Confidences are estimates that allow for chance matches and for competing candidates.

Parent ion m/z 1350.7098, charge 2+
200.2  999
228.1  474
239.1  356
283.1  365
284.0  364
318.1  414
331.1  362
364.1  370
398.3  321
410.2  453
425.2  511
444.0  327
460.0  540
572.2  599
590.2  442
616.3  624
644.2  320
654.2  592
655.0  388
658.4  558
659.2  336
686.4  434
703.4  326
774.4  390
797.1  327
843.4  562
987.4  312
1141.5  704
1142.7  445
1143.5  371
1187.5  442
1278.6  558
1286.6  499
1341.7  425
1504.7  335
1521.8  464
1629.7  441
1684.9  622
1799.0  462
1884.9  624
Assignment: (+57.02)-GIQSFLLSIYNEHGIQQVGVEVGR
Chance of being right: 0.30
Ions assigned: 200.2 a2, 228.1 b2, 331.1 y3, 425.2 b4-H2O, 572.2 b5-H2O, 590.2 b5, 616.3 y6, 686.4 b6-NH3, 703.4 b6, 843.4 y8, 1141.5 y11, 1142.7 y11 M+1, 1278.6 y12, 1341.7 p-H2O^2+, 1521.8 y14, 1684.9 y15, 1884.9 y17

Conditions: Protease for the digest: trypsin. Fragmentation: HCD. MS2 resolution: low (0.5 m/z tolerance).